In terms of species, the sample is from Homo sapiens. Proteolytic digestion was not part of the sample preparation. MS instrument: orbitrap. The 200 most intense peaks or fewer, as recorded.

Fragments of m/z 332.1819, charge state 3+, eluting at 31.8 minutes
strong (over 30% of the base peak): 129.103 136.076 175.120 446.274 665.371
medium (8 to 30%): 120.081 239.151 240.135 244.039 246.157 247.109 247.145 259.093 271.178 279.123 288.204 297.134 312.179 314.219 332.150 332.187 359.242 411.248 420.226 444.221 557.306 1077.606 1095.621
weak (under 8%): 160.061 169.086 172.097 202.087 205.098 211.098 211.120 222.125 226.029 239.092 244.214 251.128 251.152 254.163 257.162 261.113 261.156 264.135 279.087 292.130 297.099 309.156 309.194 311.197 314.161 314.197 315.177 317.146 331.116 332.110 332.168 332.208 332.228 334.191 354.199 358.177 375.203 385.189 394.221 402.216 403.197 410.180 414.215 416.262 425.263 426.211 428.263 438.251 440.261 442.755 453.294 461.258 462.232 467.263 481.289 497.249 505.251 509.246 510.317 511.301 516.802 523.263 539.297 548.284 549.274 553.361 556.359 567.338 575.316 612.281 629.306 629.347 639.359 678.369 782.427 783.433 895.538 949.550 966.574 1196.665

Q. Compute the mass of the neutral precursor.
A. Mass (neutral) 993.524 Da, computed as (m/z − 1.00728) × 3.

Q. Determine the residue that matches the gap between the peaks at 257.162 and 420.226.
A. Measured gap 163.064 versus residue mass 163.063: a match to tyrosine (Y).

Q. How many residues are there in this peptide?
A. Length: 8 residues.

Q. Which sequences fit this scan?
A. KQYESARI (prob. 0.99)

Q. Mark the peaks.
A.
120.08: b2-18^2
136.08: imm(Y)
239.15: b2-18
240.14: b2-17
257.16: b2
271.18: y2-17
288.20: y2
315.18: int SAR
359.24: y3
402.22: b3-18
403.20: b3-17
420.23: b3
428.26: y4-18
444.22: int ESAR
446.27: y4
549.27: b4
557.31: y5-18
575.32: y5

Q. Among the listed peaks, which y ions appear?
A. y2, y3, y4 and y5.

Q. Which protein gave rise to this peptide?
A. Arfaptin-1 (ARFIP1, P53367), residues 258 to 265.

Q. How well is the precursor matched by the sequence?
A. The error is -0.5 ppm, given a calculated m/z of 332.1821.

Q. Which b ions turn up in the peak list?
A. b2, b3 and b4.